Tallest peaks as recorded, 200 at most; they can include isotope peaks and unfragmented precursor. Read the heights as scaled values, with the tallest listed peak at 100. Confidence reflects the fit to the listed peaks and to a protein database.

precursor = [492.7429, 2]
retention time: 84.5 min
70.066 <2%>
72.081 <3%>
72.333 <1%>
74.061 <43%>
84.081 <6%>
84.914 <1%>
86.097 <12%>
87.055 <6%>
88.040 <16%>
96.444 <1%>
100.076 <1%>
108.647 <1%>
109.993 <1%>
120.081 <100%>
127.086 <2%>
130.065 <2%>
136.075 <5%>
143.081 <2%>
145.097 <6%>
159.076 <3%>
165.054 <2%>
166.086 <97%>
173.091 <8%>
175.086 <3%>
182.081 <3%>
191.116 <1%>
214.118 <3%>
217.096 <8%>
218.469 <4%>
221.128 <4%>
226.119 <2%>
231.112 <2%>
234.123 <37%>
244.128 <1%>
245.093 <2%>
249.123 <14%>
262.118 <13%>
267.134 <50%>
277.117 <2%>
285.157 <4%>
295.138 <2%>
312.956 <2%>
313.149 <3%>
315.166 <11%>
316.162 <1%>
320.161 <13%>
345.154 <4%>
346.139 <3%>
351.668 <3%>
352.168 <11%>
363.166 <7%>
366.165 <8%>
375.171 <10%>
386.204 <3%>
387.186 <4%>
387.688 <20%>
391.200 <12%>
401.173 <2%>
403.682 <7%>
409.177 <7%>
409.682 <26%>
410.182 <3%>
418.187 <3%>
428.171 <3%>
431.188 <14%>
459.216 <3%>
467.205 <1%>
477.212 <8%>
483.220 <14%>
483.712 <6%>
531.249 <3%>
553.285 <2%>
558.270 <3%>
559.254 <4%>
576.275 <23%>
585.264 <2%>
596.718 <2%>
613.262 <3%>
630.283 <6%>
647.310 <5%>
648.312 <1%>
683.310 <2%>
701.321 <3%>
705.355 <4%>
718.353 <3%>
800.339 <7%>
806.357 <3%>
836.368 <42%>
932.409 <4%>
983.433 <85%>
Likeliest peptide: NFTNVAATF
Estimated probability: 99%
Mods: none | Calculated monoisotopic mass: 983.4712 Da | Precursor error: +0.0 ppm | Intensity explained: 56% | Protein: ATP-citrate synthase (ACLY, P53396) | Taxon: Homo sapiens | Precursor neutral mass: 983.471 Da
Fragment annotation:
imm(F)	120.081
y1	166.086
y2	267.134
imm(T)	74.061
a2	234.123
b5	576.275
y2-H2O	249.123
b2	262.118
y3-H2O	320.161
y4-H2O	391.200
int(TNV)	315.166
int(AT)	173.091
b4	477.212
b3	363.166
a1	87.055
b6-NH3	630.283
int(AT-CO)	145.097
b6	647.310
b5-NH3	559.254
y7-H2O	705.355
b3-H2O	345.154
int(NVA)	285.157
b7	718.353
imm(V)	72.081
int(NV)	214.118
int(TNVA)	386.204
b7-NH3	701.321
b3-NH3	346.139
b5-H2O	558.270
int(AAT-H2O)	226.119
b2-NH3	245.093
int(AA)	143.081
int(AAT)	244.128
b6 iso1	648.312

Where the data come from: The sample comes from Homo sapiens. Was there a digestion step? No, the peptides were measured without protease treatment. Spectrometer: orbitrap.